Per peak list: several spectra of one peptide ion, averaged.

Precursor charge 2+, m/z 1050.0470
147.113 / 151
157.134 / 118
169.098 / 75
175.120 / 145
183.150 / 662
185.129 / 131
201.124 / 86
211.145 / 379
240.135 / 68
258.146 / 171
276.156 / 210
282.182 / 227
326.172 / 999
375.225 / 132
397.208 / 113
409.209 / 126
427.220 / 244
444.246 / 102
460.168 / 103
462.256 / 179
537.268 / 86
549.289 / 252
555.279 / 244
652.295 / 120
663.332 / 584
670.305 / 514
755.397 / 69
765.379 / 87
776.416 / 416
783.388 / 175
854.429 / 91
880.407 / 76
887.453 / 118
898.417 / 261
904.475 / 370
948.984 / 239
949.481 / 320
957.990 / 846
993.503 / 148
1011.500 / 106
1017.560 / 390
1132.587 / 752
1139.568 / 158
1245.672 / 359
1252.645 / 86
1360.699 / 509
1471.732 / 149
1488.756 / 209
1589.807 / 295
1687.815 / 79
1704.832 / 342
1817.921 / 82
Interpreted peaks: 147.11 is y1+, 276.16 is y2+, 375.23 is y3+, 462.26 is y4+, 549.29 is y5+, 663.33 is y6+, 776.42 is y7+, 904.48 is y8+, 1017.56 is y9+, 1132.59 is y10+, 1245.67 is y11+, 1360.70 is y12+, 1488.76 is y13+, 1589.81 is y14+, 1704.83 is y15+, 1817.92 is y16+, 957.99 is y17++, 993.50 is y18++, 185.13 is b2+, 282.18 is b3+, 854.43 is b8+, 258.15 is y2-H2O+, 444.25 is y4-H2O+, 887.45 is y8-NH3+, 1471.73 is y13-NH3+, 1687.82 is y15-NH3+, 948.98 is y17-H2O++, 157.13 is a2+, 169.10 is internal-AP, 183.15 is internal-PL-CO, 211.15 is internal-PL, 326.17 is internal-PLD, 397.21 is internal-APLD, 427.22 is internal-PLDT, 460.17 is internal-DTQD, 555.28 is internal-PLDTQ, 670.31 is internal-PLDTQD, 949.48 is y17-H2O++ M+1
Suggested sequence: IAPLDTQDIDLQINSSVEK
Confidence in the match: 99%
Close rivals: none in contention
Chemical formula: C90H151N23O34
Theoretical neutral mass: 2098.0794 Da
Backbone bonds with an ion: 18 of 18
Source protein: Citrate lyase acyl carrier protein (citD, P69330)
Position in protein: 21-39

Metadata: Derived from Escherichia coli. Fragmented by HCD.